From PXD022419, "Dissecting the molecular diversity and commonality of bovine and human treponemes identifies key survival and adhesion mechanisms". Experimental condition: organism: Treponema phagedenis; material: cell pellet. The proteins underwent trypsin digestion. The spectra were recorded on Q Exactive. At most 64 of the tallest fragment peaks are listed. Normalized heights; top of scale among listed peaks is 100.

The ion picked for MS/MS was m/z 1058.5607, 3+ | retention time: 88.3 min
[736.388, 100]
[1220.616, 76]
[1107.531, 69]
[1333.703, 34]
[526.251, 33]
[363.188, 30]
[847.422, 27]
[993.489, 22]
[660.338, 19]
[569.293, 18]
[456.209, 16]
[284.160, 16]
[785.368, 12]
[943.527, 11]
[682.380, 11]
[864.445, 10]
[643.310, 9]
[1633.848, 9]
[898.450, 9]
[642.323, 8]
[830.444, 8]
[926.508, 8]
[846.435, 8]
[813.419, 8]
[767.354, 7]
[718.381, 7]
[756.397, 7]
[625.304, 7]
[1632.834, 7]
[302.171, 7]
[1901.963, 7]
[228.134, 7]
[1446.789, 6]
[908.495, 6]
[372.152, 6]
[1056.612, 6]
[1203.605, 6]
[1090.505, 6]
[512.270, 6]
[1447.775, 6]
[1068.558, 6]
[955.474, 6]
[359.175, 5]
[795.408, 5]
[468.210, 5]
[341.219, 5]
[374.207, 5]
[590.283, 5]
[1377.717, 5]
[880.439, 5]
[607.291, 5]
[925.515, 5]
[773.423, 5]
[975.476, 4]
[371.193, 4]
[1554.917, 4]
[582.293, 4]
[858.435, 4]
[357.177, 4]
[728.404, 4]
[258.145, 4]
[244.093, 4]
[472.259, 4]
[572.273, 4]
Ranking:
* STILNMIGLIDTPTAGELIINEQPIYSEK (99%)
PTMs: none; Precursor mass error: +0.8 ppm; Explained intensity: 84%; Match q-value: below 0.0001; Neutral mass: 3172.660 Da; Order not fixed by the main ion series: S1-I3, L4-M6, D11-A15, G16-E17, P24-I25, S27-K29
What each peak is: internal-LN 228.13; internal-NE 244.09; y2-H2O 258.15; b3-H2O 284.16; b3 302.17; internal-ILN 341.22; internal-INE 357.18; internal-LNM 359.18; y3 363.19; internal-TPTA 371.19; internal-NEQ 372.15; internal-PIY 374.21; internal-PTAGE 456.21; internal-ILNM 472.26; b5-NH3 512.27; y4 526.25; internal-PTAGEL 569.29; internal-PIYSE 590.28; b6-H2O 642.32; b6-NH3 643.31; b6 660.34; y6-H2O 718.38; y6 736.39; b7-NH3 756.40; b7 773.42; b8-NH3 813.42; b8 830.44; y7-H2O 846.44; y7-NH3 847.42; y7 864.45; b9-H2O 925.52; b9-NH3 926.51; b9 943.53; y8-H2O 975.48; y8 993.49; b10 1056.61; y9-NH3 1090.51; y9 1107.53; y10 1220.62; y11 1333.70; y12 1446.79; y14 1632.83; y14 13C 1633.85